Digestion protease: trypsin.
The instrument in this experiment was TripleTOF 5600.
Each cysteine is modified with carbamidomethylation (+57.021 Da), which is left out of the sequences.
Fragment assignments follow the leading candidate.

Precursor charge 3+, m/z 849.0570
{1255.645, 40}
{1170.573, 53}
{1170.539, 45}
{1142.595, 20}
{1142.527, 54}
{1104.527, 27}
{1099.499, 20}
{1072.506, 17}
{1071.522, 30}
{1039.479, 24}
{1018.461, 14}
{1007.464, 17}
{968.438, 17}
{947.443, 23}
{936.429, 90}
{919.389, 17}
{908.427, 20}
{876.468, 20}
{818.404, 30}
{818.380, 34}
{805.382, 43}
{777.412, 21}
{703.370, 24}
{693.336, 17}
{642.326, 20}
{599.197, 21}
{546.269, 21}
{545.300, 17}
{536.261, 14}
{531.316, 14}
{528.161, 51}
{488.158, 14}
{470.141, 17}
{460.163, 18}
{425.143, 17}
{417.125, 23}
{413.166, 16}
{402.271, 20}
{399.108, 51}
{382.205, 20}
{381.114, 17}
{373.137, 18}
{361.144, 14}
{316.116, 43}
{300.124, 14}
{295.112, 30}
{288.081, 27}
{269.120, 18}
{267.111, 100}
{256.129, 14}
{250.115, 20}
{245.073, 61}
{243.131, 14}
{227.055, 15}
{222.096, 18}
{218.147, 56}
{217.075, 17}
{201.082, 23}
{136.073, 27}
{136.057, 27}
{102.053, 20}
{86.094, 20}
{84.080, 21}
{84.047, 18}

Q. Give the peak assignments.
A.
ion	m/z
y2 +AK	218.147
y4 +AI	402.271
y5 +E	531.316
y7 +GD	703.370
y8 +N[Deamidated]	818.380
y9 +E	947.443
y10 +A	1018.461
b2 +MY	295.112
b5 +LER	693.336
b7 +EN	936.429
b8 +Y	1099.499
b9 +A	1170.539
b7-NH3	919.389
a7	908.427
a9	1142.527
internal-N[Deamidated]GD	288.081
internal-DEA	316.116
internal-AEN[Deamidated]G	373.137
internal-EN[Deamidated]GD	417.125
Imm-K-NH3	84.080
Imm-L/I	86.094
Imm-Y	136.073

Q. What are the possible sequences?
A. MYLERENYAIDEAEN[Deamidated]GDEAIAK, probability 98%

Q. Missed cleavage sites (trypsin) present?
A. Missed cleavages: 1; C-terminal to R5.

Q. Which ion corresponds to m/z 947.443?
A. The signal at m/z 947.443 corresponds to y9, namely the last 9 residues (ENGDEAIAK), charge 1+.

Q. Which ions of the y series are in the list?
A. y2, y4, y5, y7, y8, y9 and y10.